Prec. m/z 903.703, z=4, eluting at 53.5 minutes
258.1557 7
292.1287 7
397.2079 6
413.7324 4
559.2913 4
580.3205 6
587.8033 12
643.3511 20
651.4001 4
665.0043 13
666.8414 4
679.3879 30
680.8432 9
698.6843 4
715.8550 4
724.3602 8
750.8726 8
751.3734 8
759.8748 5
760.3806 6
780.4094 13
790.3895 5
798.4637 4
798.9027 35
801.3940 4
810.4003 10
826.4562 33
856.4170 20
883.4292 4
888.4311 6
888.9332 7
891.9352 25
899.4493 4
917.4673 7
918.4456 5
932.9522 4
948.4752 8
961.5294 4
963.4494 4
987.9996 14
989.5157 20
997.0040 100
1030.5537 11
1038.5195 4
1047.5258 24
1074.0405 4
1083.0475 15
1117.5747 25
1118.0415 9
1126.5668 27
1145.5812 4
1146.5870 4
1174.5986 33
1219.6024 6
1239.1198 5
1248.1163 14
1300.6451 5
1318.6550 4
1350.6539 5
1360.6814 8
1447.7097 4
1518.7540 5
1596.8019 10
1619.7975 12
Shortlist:
1) RTPPAGVFYQGWSATPIAN[Deamidated]GSLGHDIHHPRGDAK (prob. 99%)
Modified residues: deamidation on N19 | Explained intensity: 92% | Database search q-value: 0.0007 | Precursor neutral mass: 3610.783 Da
Annotation: 997.0040 is y_19++, 798.9027 is y_15++, 1174.5986 is b_11+, 826.4562 is b_8+, 679.3879 is b_7+, 1126.5668 is y_22++, 891.9352 is y_17++, 1117.5747 is b_10+, 1047.5258 is y_20++, 643.3511 is y_6+, 856.4170 is y_16++, 989.5157 is b_9+, 1083.0475 is y_21++, 1248.1163 is y_24++, 987.9996 is y_19-H2O++, 665.0043 is y_19+++, 780.4094 is y_7+, 587.8033 is b_11++, 1619.7975 is b_15+, 1030.5537 is y_9+, 1596.8019 is y_15+, 810.4003 is b_15++, 1118.0415 is y_22-NH3++, 680.8432 is b_12++, 1360.6814 is b_12+, 751.3734 is y_22+++, 724.3602 is b_13++, 750.8726 is b_14-H2O++, 948.4752 is y_18++, 917.4673 is y_8+, 292.1287 is internal YQ, 258.1557 is b_2+, 580.3205 is b_6+, 760.3806 is b_14++ isotope, 397.2079 is internal PIAN[Deamidated], 1219.6024 is y_23++, 759.8748 is b_14++, 1518.7540 is b_14+, 790.3895 is y_15-NH3++, 698.6843 is y_20+++, 798.4637 is a_8+, 413.7324 is b_8++, 1146.5870 is y_10+ isotope, 1447.7097 is b_13+, 961.5294 is a_9+, 1038.5195 is y_20-H2O++, 559.2913 is b_10++, 1074.0405 is y_21-H2O++, 899.4493 is parent-NH3++++, 801.3940 is b_15-H2O++, 1145.5812 is y_10+, 883.4292 is y_17-NH3++

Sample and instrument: Digestion enzyme: trypsin. Spectra were acquired by HCD fragmentation; the instrument was Q Exactive HF-X.